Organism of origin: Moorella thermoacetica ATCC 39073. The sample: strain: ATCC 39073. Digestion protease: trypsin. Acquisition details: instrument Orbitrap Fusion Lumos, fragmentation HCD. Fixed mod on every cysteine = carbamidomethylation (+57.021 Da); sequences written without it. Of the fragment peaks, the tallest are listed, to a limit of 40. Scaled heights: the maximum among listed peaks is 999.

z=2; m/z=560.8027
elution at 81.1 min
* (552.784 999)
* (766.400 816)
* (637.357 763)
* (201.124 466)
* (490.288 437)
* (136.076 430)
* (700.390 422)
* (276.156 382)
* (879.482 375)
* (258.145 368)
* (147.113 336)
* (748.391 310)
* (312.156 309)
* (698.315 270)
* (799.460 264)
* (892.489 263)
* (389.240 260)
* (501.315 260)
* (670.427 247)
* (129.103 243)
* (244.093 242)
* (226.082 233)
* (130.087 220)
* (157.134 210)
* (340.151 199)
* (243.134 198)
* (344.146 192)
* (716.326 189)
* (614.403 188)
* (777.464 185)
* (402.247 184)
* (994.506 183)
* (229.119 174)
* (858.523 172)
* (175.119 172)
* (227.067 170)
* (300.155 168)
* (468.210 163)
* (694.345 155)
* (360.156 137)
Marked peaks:
ion	m/z
a2	201.124
Imm-Y	136.076
y8	892.489
y5	501.315
b3	344.146
y6	614.403
y7	777.464
y4	402.247
b2	229.119
y1	175.119
ID: DLDYLVGAVR
Confidence: confident
PTMs: none
Elemental formula: C50H81N13O16
Mass error: -1.4 ppm
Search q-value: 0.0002
Observed mass: 1119.591 Da
Order not fixed by the main ion series: D1-L2, G7-V9